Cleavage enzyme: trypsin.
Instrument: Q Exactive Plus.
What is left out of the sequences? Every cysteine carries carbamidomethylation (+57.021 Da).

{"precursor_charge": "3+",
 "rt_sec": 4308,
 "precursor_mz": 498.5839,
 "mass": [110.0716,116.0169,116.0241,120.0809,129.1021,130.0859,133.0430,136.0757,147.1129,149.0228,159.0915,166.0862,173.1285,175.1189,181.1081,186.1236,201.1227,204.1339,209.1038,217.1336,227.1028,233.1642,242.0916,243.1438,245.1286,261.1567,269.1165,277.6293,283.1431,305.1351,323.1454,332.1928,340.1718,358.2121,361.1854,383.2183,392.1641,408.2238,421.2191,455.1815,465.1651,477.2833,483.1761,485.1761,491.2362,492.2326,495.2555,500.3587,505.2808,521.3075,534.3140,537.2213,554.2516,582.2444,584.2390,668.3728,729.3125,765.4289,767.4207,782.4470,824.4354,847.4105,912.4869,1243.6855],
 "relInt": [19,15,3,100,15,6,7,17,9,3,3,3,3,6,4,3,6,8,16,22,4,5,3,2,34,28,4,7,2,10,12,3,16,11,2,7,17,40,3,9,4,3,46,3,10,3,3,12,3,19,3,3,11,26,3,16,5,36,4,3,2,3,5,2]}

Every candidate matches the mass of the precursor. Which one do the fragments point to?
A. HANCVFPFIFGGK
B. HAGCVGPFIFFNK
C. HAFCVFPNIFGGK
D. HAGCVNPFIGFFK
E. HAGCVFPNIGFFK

Candidate A: HANCVFPFIFGGK. For the b and y ions, the match counts are 14 for A, 7 for B, 6 for C, 2 for D and 2 for E.

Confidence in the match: very high
Ions assigned: 110.0716 is H immonium, 120.0809 is F immonium, 129.1021 is y1-H2O, 130.0859 is y1-NH3, 133.0430 is C(cam) immonium, 147.1129 is y1, 181.1081 is a2, 186.1236 is y2-H2O, 204.1339 is y2, 209.1038 is b2, 217.1336 is int. FP-CO, 242.0916 is b4^2, 243.1438 is y3-H2O, 245.1286 is int. FP, 261.1567 is y3, 305.1351 is b3-H2O, 323.1454 is b3, 358.2121 is int. PFI, 383.2183 is y7^2, 408.2238 is y4, 455.1815 is a4, 465.1651 is b4-H2O, 483.1761 is b4, 505.2808 is int. FPFI, 521.3075 is y5, 554.2516 is a5, 582.2444 is b5, 668.3728 is y6, 729.3125 is b6, 765.4289 is y7